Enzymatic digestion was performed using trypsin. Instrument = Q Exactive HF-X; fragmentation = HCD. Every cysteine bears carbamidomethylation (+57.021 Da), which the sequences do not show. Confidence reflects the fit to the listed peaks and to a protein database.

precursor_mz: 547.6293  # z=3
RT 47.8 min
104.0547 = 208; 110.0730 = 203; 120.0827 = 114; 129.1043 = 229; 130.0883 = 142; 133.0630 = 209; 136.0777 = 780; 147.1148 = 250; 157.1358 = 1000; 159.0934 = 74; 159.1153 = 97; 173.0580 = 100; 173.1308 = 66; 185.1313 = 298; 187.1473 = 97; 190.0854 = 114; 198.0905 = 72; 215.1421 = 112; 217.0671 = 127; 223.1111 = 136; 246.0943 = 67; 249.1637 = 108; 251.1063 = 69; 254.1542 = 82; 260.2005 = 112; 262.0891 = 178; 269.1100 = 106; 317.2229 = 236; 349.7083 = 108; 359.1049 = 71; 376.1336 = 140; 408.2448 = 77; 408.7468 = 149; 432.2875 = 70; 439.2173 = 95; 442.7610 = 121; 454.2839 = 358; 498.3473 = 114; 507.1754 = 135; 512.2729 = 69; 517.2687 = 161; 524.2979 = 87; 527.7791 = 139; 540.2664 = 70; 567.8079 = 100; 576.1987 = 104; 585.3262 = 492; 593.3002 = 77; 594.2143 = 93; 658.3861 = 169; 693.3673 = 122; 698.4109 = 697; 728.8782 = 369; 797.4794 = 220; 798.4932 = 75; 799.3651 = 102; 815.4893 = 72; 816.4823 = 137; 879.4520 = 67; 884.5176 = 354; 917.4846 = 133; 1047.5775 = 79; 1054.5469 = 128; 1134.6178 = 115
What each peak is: y1 (147.1148), y2 (260.2005), y4 (432.2875), y6 (658.3861), y8 (917.4846), y9 (1054.5469), y9++ (527.7791), y10++ (593.3002), y13++ (728.8782), b2 (185.1313), y1-H2O (129.1043), y1-NH3 (130.0883), a2 (157.1358), imm(M) (104.0547), imm(H) (110.0730)
Peptide candidates:
- AIASLMHMQPETALK (0.99)
Calculated monoisotopic mass: 1639.8426 Da | Error: +14.3 ppm | Intensity explained: 32% | Backbone bonds with an ion: 8 of 14 | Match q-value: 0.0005 | Precursor neutral mass: 1639.866 Da
Apparently also in the isolation window: M[Oxidation]NNMSYSVLMHGLK (3+, m/z 547.60): b2 (262.0891), y3 (317.2229), b3 (376.1336), y4 (454.2839), b4 (507.1754), y5 (585.3262), y6 (698.4109), y7 (797.4794), y8 (884.5176), y9 (1047.5775), y10 (1134.6178)